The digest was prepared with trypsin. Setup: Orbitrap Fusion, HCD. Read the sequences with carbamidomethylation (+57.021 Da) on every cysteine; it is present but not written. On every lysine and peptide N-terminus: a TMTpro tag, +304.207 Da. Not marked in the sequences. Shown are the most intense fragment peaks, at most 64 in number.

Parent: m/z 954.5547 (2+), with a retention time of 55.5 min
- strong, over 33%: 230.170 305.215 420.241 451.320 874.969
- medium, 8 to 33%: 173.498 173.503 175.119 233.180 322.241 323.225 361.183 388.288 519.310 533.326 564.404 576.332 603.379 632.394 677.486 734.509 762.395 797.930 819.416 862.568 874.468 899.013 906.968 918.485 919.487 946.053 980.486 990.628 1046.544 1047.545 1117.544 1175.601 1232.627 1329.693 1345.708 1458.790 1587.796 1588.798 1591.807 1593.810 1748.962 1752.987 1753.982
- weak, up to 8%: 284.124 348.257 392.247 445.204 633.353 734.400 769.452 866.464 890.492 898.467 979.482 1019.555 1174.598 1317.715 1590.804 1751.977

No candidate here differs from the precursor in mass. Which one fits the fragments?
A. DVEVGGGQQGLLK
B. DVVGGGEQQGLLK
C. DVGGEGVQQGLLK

C, i.e. DVGGEGVQQGLLK. Matched fragment ions of the b and y series: 11 for A, 11 for B and 15 for C.

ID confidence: 99%
Peak annotations:
mz,ion
420.24,b1
451.32,y1
305.22,tag ion
564.40,y2
919.49,b7 isotope
918.49,b7
734.51,y4
762.40,b5
819.42,b6
519.31,b2
1047.55,b8 isotope
576.33,b3
862.57,y5
1046.54,b8
677.49,y3
990.63,y6
1175.60,b9 isotope
890.49,a7
633.35,b4
1174.60,b9
392.25,a1
734.40,a5